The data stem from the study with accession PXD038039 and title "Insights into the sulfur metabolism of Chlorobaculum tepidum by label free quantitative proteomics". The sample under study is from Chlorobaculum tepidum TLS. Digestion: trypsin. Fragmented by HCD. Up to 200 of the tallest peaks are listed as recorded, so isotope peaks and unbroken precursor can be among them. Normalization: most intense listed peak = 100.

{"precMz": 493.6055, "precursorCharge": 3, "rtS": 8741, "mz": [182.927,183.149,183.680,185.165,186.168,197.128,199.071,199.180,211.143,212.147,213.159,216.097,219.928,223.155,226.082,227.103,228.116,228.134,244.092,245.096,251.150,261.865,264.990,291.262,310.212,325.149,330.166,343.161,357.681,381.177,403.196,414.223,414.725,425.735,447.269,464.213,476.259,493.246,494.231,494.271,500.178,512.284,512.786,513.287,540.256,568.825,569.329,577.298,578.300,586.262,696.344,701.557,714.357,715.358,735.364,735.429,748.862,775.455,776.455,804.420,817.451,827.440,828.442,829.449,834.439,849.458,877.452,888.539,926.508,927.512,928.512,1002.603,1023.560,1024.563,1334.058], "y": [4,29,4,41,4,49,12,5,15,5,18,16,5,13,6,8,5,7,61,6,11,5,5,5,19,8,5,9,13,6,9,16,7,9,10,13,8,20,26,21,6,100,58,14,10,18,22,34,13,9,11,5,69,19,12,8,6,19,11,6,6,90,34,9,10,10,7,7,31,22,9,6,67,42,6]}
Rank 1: DGAVLPVLHLN[-17.0265]GYK [0.70]
Explained peaks: 183.15 [int. LP-CO] | 185.17 [int. VL-CO] | 186.17 [int. VL-CO isotope] | 197.13 [int. PV] | 211.14 [int. LP] | 212.15 [int. LP isotope] | 213.16 [int. VL] | 216.10 [a3] | 223.16 [int. LH-CO] | 226.08 [b3-H2O] | 228.13 [int. GAV] | 244.09 [b3] | 245.10 [b3 isotope] | 251.15 [int. LH] | 310.21 [int. VLP] | 325.15 [b4-H2O] | 343.16 [b4] | 357.68 [y6^2+] | 414.22 [y7^2+] | 414.73 [y7^2+ isotope] | 447.27 [int. PVLH] | 464.21 [y4] | 512.28 [y9^2+] | 512.79 [y9^2+ isotope] | 513.29 [y9^2+ 2nd isotope] | 568.83 [y10^2+] | 569.33 [y10^2+ isotope] | 577.30 [y5] | 578.30 [y5 isotope] | 714.36 [y6] | 715.36 [y6 isotope] | 827.44 [y7] | 828.44 [y7 isotope] | 829.45 [y7 2nd isotope] | 926.51 [y8] | 927.51 [y8 isotope] | 928.51 [y8 2nd isotope] | 1023.56 [y9] | 1024.56 [y9 isotope]